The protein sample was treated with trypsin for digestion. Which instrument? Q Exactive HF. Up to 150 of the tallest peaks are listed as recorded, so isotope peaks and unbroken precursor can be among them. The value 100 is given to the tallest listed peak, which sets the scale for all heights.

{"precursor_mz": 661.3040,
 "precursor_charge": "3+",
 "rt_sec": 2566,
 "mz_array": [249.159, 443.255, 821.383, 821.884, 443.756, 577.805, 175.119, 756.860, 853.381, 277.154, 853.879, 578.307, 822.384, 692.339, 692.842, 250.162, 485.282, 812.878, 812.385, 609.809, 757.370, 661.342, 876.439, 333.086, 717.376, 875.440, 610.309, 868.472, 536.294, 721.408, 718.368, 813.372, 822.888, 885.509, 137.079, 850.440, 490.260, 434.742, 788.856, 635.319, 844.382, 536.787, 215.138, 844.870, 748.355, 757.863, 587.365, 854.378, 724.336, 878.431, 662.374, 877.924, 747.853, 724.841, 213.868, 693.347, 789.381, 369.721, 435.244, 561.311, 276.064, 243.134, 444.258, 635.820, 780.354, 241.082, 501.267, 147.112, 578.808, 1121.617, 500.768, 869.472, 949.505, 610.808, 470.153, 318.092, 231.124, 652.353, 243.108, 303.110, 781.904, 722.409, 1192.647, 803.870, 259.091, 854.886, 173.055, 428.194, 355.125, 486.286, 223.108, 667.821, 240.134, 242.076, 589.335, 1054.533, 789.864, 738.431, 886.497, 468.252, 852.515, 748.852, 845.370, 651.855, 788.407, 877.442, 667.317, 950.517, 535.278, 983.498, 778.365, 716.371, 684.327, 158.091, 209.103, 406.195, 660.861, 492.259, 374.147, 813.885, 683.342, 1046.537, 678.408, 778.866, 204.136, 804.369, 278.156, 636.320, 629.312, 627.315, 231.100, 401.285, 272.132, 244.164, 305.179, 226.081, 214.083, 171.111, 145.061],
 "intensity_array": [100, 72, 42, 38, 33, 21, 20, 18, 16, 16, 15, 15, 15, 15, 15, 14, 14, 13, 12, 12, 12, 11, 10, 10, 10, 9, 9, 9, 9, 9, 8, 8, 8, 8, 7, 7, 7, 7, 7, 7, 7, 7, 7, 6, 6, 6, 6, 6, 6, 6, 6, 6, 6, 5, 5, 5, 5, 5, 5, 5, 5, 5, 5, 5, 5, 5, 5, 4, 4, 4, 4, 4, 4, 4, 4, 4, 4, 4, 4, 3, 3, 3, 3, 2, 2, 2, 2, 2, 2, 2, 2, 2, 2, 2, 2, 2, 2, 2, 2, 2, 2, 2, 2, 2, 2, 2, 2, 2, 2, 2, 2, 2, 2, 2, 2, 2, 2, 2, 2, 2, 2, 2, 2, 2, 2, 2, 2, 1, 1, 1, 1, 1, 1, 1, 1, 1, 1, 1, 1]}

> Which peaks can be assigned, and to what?
158.091,y1-NH3
175.119,y1
215.138,internal IE-CO
241.082,internal EE-H2O
243.134,internal IE
249.159,a2
250.162,a2+i
259.091,internal EE
272.132,y2-NH3
277.154,b2
278.156,b2+i
369.721,y6^2
406.195,b3
434.742,y7-NH3^2
435.244,y7-NH3^2+i
443.255,y7^2
443.756,y7^2+i
444.258,y7^2+2i
468.252,y4-NH3
485.282,y4
486.286,y4+i
492.259,y8-NH3^2
500.768,y8^2
501.267,y8^2+i
577.805,y10-CH4SO^2
578.307,y10-CH4SO^2+i
578.808,y10-CH4SO^2+2i
609.809,y10^2
610.309,y10^2+i
610.808,y10^2+2i
635.319,y11-CH4SO^2
635.820,y11-CH4SO^2+i
636.320,y11-CH4SO^2+2i
667.317,y11^2
667.821,y11^2+i
692.339,y12-CH4SO^2
692.842,y12-CH4SO^2+i
693.347,y12-CH4SO^2+2i
721.408,y6-NH3
722.409,y6-NH3+i
724.336,y12^2
724.841,y12^2+i
738.431,y6
756.860,y13-CH4SO^2
780.354,y13-NH3^2
788.856,y13^2
821.383,y14-CH4SO^2
821.884,y14-CH4SO^2+i
822.384,y14-CH4SO^2+2i
822.888,y14-CH4SO^2+3i
844.382,y14-H2O^2
844.870,y14-NH3^2
845.370,y14-NH3^2+i
853.381,y14^2
853.879,y14^2+i
854.378,y14^2+2i
854.886,y14^2+3i
868.472,y7-NH3
869.472,y7-NH3+i
885.509,y7
983.498,y8-NH3
1054.533,y9-NH3

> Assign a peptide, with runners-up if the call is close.
#1 YIEENDM(+15.99)ADFPRPVNR | strong, 90%

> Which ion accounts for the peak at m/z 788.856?
Identity of m/z 788.856: y13^2 - the last 13 residues (ENDMADFPRPVNR), charge 2+.

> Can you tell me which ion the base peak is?
m/z 249.159: a2, the first 2 residues (YI), charge 1+, minus CO.

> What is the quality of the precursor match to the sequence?
A theoretical m/z of 661.3073 puts the error at -4.9 ppm.

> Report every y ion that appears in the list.
y1, y4, y6, y7, y8, y10, y11, y12, y13 and y14.